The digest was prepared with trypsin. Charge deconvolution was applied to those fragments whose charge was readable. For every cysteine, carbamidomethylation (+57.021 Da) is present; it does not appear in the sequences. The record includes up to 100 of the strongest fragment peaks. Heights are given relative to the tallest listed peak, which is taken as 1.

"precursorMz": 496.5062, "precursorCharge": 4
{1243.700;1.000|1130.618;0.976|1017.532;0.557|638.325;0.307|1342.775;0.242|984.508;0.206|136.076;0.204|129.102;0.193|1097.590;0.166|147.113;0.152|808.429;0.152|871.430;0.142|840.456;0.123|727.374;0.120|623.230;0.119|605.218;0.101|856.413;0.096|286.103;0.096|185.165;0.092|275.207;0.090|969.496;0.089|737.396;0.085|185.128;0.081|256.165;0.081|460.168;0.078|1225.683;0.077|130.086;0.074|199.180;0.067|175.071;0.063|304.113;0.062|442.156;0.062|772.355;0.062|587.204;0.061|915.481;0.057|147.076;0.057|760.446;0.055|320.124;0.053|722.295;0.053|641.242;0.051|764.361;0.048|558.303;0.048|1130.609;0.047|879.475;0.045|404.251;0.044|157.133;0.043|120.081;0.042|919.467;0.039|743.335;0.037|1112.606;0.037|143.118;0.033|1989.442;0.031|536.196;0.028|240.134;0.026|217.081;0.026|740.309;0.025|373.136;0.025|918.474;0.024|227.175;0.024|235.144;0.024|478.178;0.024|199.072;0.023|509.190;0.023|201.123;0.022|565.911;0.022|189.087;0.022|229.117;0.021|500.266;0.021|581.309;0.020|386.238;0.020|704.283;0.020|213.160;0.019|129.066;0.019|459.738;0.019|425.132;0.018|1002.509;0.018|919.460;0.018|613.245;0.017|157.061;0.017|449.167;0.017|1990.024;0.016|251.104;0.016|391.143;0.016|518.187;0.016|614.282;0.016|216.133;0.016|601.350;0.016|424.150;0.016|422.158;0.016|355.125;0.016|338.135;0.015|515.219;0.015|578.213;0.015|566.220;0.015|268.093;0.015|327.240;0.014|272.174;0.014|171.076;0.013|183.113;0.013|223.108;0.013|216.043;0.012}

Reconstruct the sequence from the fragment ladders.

The uncharged mass of the precursor at m/z 496.5062 (4+) is 1981.996 Da.

In the y series, reading runs from the C-terminus and begins at water plus a proton (19.018):
y1 147.113: +128.095 = K
y2 275.207: +128.094 = K
y3 404.251: +129.044 = E
y? 918.474: +514.223 = an unassigned stretch
y? 1017.532: +99.058 = V
y? 1130.618: +113.086 = L/I
y? 1243.700: +113.082 = L/I
y? 1342.775: +99.075 = V
The last y ion falls 640.23 short of MH+, which corresponds to an unassigned stretch

b ions, from the N-terminus, starting at a proton (1.007):
b2 175.071: +174.064 = a gap consistent with S + S
b3 304.113: +129.042 = E
b4 391.143: +87.030 = S
b5 478.178: +87.035 = S
b6 641.242: +163.064 = Y
b7 740.309: +99.067 = V

Reading, N- to C-terminus: [174.064]ESSYVLLV[514.223]EKK (unresolved stretches are given as masses). Each L may be isoleucine.

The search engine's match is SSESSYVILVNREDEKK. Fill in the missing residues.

SS weighs 174.064, for the gap of 174.064.
NRED weighs 514.214, for the gap of 514.223.
Calculated mass 1981.996 Da; observed 1981.996 Da.

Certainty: confident, 99%
Assignments: 147.11 -> y1 | 275.21 -> y2 | 404.25 -> y3 | 918.47 -> y7 | 459.74 -> y7(2+) | 1017.53 -> y8 | 1130.62 -> y9 | 1243.70 -> y10 | 1342.78 -> y11 | 840.46 -> y14(2+) | 175.07 -> b2 | 304.11 -> b3 | 391.14 -> b4 | 478.18 -> b5 | 641.24 -> b6 | 740.31 -> b7 | 129.10 -> y1-18 | 130.09 -> y1-17 | 386.24 -> y3-18 | 500.27 -> y8-18(2+) | 1112.61 -> y9-18 | 1225.68 -> y10-18 | 157.06 -> b2-18 | 286.10 -> b3-18 | 373.14 -> b4-18 | 460.17 -> b5-18 | 623.23 -> b6-18 | 722.30 -> b7-18 | 147.08 -> a2 | 613.25 -> a6 | 185.17 -> internal VI-28 | 189.09 -> internal SE-28 | 199.07 -> internal SE-18 | 199.18 -> internal IL-28 | 213.16 -> internal VI | 217.08 -> internal SE | 223.11 -> internal SY-28 | 227.18 -> internal IL | 251.10 -> internal SY | 320.12 -> internal SSY-18 | 338.14 -> internal SSY | 515.22 -> internal NRED | 136.08 -> Y immonium